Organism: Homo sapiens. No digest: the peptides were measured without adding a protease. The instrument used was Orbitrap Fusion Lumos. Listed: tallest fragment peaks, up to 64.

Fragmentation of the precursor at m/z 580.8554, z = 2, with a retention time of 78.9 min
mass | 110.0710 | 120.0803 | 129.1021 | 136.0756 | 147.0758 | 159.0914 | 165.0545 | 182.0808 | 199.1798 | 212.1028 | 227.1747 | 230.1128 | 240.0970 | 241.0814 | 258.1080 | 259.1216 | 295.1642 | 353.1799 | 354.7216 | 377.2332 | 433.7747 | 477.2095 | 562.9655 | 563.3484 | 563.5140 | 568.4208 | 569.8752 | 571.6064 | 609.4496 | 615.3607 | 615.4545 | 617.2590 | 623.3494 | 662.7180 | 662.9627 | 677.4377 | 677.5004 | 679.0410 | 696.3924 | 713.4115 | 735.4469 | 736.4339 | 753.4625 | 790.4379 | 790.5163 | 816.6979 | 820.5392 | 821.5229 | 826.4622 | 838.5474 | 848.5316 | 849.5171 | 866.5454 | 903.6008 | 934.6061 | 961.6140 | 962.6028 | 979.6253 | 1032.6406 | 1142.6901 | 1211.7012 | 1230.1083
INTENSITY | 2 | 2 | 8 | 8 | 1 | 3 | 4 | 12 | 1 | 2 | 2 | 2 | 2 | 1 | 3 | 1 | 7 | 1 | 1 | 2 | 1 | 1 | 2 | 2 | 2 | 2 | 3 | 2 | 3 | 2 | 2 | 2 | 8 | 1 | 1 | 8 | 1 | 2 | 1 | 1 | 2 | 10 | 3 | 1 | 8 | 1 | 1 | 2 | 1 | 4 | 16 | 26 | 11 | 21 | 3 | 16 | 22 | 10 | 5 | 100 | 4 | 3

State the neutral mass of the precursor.
The value is 1159.696 Da, the product of (m/z − 1.00728) and 2.

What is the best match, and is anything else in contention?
{"QELIRLLLY": "99%"}

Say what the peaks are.
y1 = 182.0808, y2 = 295.1642, y5 = 677.4377, y6 = 790.5163, y7 = 903.6008, y8 = 1032.6406, b2 = 258.1080, b6 = 753.4625, b6(2+) = 377.2332, b7 = 866.5454, b7(2+) = 433.7747, b8 = 979.6253, b2-H2O = 240.0970, b2-NH3 = 241.0814, b3-H2O = 353.1799, b5-NH3 = 623.3494, b6-H2O = 735.4469, b6-NH3 = 736.4339, b7-H2O = 848.5316, b7-NH3 = 849.5171, b8-H2O = 961.6140, b8-NH3 = 962.6028, a2 = 230.1128, a7 = 838.5474, int. LI-CO = 199.1798, int. LI = 227.1747, immonium Y = 136.0756

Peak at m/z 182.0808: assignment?
The ion at m/z 182.0808 is y1, corresponding to the last residue (Y), charge 1+.

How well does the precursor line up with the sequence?
-0.2 ppm, based on a calculated m/z of 580.8555.

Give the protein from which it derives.
Puratrophin-1 (PLEKHG4, Q58EX7), residues 226 to 234.

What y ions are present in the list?
y1, y2, y5, y6, y7 and y8.